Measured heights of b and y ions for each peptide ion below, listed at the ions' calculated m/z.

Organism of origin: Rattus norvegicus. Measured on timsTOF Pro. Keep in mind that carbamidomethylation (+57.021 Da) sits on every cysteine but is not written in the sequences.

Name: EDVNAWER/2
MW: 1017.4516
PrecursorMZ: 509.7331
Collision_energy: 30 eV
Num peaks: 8
245.0768 39 b2
304.1616 14 y2
458.1881 21 b4
490.2408 35 y3
561.2780 83 y4
675.3209 100 y5
774.3893 35 y6
889.4163 11 y7

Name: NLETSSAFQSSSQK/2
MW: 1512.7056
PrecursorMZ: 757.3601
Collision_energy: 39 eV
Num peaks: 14
357.1768 28 b3
362.2034 100 y3
449.2354 46 y4
458.2245 46 b4
536.2675 70 y5
811.3945 46 y7
882.4316 33 y8
969.4636 36 y9
978.4527 30 b9
1056.4956 41 y10
1152.5167 49 b11
1157.5433 38 y11
1286.5859 33 y12
1367.6074 7 b13

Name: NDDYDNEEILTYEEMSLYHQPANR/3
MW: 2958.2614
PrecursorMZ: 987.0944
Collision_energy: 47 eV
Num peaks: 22
230.0771 44 b2
345.1041 100 b3
457.2518 62 y4
508.1674 19 b4
585.3104 41 y5
608.7982 67 y10++
623.1943 22 b5
722.3693 18 y6
737.2373 47 b6
737.8408 50 y12++
819.3725 38 y13++
866.2799 53 b7
869.8963 33 y14++
885.4326 34 y7
926.4384 52 y15++
982.9803 58 y16++
1047.5017 41 y17++
1085.5487 39 y9
1112.0229 39 y18++
1226.5579 40 y20++
1345.6317 25 y11
1365.6030 64 y22++

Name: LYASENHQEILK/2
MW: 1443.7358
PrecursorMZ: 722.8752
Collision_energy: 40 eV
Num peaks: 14
277.1547 59 b2
348.1918 48 b3
373.2809 80 y3
435.2238 35 b4
630.3821 92 y5
678.3093 51 b6
767.4410 55 y6
815.3682 100 b7
881.4839 43 y7
943.4268 75 b8
1010.5266 51 y8
1097.5586 45 y9
1168.5957 11 y10
1185.5535 45 b10

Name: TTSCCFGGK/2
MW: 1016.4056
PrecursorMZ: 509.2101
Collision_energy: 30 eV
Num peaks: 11
203.1026 3 b2
204.1343 4 y2
261.1557 8 y3
408.2242 8 y4
450.1653 4 b4
568.2548 19 y5
610.1960 4 b5
728.2855 23 y6
757.2644 1 b6
815.3174 100 y7
916.3652 13 y8

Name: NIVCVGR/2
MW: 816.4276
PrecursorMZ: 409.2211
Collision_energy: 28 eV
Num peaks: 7
228.1343 28 b2
232.1404 27 y2
331.2088 14 y3
491.2395 95 y4
590.3079 100 y5
643.3232 35 b6
703.3920 13 y6

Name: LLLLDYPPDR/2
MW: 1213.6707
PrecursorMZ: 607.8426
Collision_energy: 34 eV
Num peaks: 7
340.2595 49 b3
484.2514 73 y4
568.3705 26 b5
647.3148 33 y5
762.3417 43 y6
875.4258 74 y7
988.5098 100 y8